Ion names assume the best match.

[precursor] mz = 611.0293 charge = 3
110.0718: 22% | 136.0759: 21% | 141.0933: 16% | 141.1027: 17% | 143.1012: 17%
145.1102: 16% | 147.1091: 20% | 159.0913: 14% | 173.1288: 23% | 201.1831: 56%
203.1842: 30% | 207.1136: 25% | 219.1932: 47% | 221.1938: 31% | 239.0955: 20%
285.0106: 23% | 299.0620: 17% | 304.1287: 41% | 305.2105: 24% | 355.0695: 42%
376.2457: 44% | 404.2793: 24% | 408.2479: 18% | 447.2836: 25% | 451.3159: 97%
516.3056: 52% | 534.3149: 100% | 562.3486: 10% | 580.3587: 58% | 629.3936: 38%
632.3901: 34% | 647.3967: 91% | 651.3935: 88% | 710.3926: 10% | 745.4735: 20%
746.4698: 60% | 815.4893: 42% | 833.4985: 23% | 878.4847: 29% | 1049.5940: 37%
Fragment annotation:
m/z 451.3159: y(1)
m/z 580.3587: y(2)
m/z 651.3935: y(3)
m/z 376.2457: b(1)
m/z 447.2836: b(2)
m/z 534.3149: b(3)
m/z 647.3967: b(4)
m/z 746.4698: b(5)
m/z 833.4985: b(6)
m/z 562.3486: y(2)-18
m/z 516.3056: b(3)-18
m/z 629.3936: b(4)-18
m/z 815.4893: b(6)-18
m/z 1049.5940: b(8)-18
m/z 305.2105: whole tag
Likeliest peptide: [iTRAQ8plex]-AASIVSFSIAEK[iTRAQ8plex] - confident, 99%
Formula: C69[13C]14H139N19[15N]2O24
Monoisotopic mass: 1830.0712 Da
Precursor mass error: -2.8 ppm
Explained intensity: 56%
Backbone bonds with an ion: 9 of 11
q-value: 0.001
Protein match: PCI domain-containing protein (PCOR1329_LOCUS43059, A0ABN9TZS1)
Protein positions: 463-474

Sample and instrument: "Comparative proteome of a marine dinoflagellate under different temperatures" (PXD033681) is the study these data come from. Sampled organism(s): Prorocentrum donghaiense. The study asks how temperature changes the proteome of the marine dinoflagellate Prorocentrum donghaiense. Cultures were acclimated semi-continuously at 19, 22, 25 and 28 °C, and two biological replicates per temperature were combined in one iTRAQ 8-plex set that was fractionated before LC-MS/MS. Conditions of this sample: material: cells; medium: K medium in filtered seawater (30 psu); itraq mix: 19, 22, 25 and 28 °C, two biological replicates each. Digested with trypsin. The instrument in this experiment was Q Exactive; ions were fragmented by HCD.